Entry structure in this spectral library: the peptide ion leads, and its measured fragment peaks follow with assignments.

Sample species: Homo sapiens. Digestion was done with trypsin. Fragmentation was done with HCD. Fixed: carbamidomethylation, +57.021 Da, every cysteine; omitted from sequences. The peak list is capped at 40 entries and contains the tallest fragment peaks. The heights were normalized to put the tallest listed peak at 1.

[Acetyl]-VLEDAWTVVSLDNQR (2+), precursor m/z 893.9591
112.405 | 0.034;
120.082 | 0.154;
125.857 | 0.036;
129.103 | 0.083;
141.066 | 0.050;
147.113 | 0.048;
175.120 | 0.080 (y1);
201.088 | 0.069;
236.698 | 0.058;
243.135 | 0.151 (int LE);
255.171 | 0.311 (b2);
292.639 | 0.058;
358.163 | 0.661 (int LED);
384.214 | 0.073 (b3);
417.221 | 0.319 (y3);
429.200 | 0.267 (int LEDA);
499.244 | 0.592 (b4);
526.012 | 0.061;
532.248 | 0.315 (y4);
570.281 | 0.789 (b5);
643.311 | 0.078;
732.365 | 0.933 (y6);
733.355 | 0.212;
756.360 | 0.079 (b6);
831.434 | 1.000 (y7);
839.398 | 0.265 (b7-H2O);
913.670 | 0.102;
930.511 | 0.579 (y8);
938.464 | 0.236 (b8-H2O);
939.479 | 0.086;
1001.478 | 0.146;
1002.482 | 0.344;
1003.485 | 0.348;
1027.474 | 0.103;
1028.481 | 0.134;
1031.555 | 0.804 (y9);
1102.542 | 0.095;
1190.589 | 0.100;
1217.633 | 0.403 (y10)
Assignment confidence: very strong, 99%

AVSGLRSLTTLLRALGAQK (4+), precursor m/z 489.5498
129.102 | 0.310 (y1-H2O);
130.086 | 0.152 (y1-NH3);
143.118 | 0.930 (a2);
147.113 | 0.177 (y1);
171.113 | 0.204 (b2);
240.134 | 0.096 (b3-H2O);
258.144 | 0.104 (b3);
403.229 | 0.030 (y4);
477.243 | 0.120;
536.337 | 0.033;
566.690 | 0.028 (y16+++);
567.019 | 0.051 (y16+++ isotope);
584.345 | 0.025 (b6);
586.351 | 0.086 (y11++);
590.021 | 0.206;
595.695 | 1.000 (y17+++);
599.023 | 0.104;
599.866 | 0.103;
600.375 | 0.034;
626.874 | 0.024;
628.720 | 0.054 (y18+++);
635.387 | 0.028;
642.890 | 0.069;
677.928 | 0.062;
686.412 | 0.024 (y13++);
691.930 | 0.075;
712.432 | 0.026;
720.438 | 0.197 (b14++);
741.958 | 0.271;
747.955 | 0.026;
755.955 | 0.390 (y14-NH3++);
764.472 | 0.111 (y14++);
764.971 | 0.143 (y14++ isotope);
798.474 | 0.029;
805.487 | 0.029 (b16++);
805.988 | 0.169;
806.488 | 0.252;
816.454 | 0.025;
819.986 | 0.317;
828.996 | 0.098
Assignment confidence: very strong, 99%

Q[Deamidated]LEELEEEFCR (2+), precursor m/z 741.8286
102.055 | 0.731 (a1);
120.081 | 0.259 (imm. F);
129.102 | 0.155;
130.050 | 0.175;
130.086 | 0.146;
147.113 | 0.203;
175.119 | 0.420 (y1);
178.050 | 0.214;
197.128 | 0.604;
215.139 | 0.136 (a2);
225.123 | 0.450 (b2-H2O);
226.082 | 0.263;
241.081 | 0.795 (int EE-H2O);
243.133 | 0.181 (b2);
244.092 | 0.185;
259.038 | 0.250;
259.092 | 0.925 (int EE);
272.175 | 0.156;
300.171 | 0.186;
318.123 | 0.229 (y2-NH3);
324.155 | 0.149;
326.170 | 0.268;
335.149 | 0.326 (y2);
354.166 | 0.673 (b3-H2O);
370.070 | 0.218;
372.176 | 0.157 (b3);
388.080 | 0.346;
465.193 | 0.199 (y3-NH3);
482.217 | 0.507 (y3);
483.209 | 0.490 (b4-H2O);
484.114 | 0.139;
502.124 | 0.415;
570.187 | 0.148;
587.208 | 0.163;
611.259 | 0.487 (y4);
615.207 | 0.386;
738.343 | 0.188;
851.307 | 0.222;
869.343 | 1.000 (y6);
982.427 | 0.542 (y7)
Assignment confidence: very strong, 99%